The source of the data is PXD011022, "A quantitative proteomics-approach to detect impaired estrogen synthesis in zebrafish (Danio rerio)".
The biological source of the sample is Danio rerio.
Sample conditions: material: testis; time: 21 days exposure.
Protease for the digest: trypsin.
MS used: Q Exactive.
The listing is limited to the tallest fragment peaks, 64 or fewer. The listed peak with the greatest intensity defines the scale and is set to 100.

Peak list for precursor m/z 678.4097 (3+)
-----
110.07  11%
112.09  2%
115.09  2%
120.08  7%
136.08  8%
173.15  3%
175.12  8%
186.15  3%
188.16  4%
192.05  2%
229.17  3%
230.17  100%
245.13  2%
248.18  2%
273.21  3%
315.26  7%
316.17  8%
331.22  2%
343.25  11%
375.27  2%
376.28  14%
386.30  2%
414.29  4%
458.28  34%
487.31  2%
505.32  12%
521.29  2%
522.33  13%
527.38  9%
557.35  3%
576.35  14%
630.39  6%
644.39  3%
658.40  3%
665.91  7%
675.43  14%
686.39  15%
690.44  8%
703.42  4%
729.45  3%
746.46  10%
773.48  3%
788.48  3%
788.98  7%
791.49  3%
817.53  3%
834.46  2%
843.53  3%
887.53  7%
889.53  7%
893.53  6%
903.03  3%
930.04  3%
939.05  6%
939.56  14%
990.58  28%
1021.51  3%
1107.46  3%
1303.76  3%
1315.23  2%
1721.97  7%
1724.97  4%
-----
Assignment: (tmt)-IDVEK(tmt)PFAVAK(tmt)E (confidence 99%)
Modifications: a TMT 6/10/11-plex tag on the N-terminus, a TMT 6/10/11-plex tag on K5 and a TMT 6/10/11-plex tag on K11 | Calculated mass: 2032.2177 Da | Error: -5.1 ppm | Explained intensity: 62% | Cleavages seen: 10 of 11 | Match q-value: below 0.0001 | Species: Danio rerio | Measured neutral mass: 2032.207 Da
Annotation:
y2 +K(tmt)E 505.32
y3 +A 576.35
y4 +V 675.43
y5 +A 746.46
y6 +F 893.53
y7 +P 990.58
y10^2+ +VEK(tmt) 788.48
b1 +(tmt)-I 343.25
b2 +D 458.28
b3 +V 557.35
b4 +E 686.39
b5^2+ +K(tmt) 522.33
b7^2+ +PF 644.39
b9^2+ +AV 729.45
y2-H2O 487.31
y4-NH3 658.40
y8-NH3^2+ 665.91
a1 315.26
internal-PFA 316.17
internal-PFAVAK(tmt) 843.53
F immonium 120.08
cleaved tag 230.17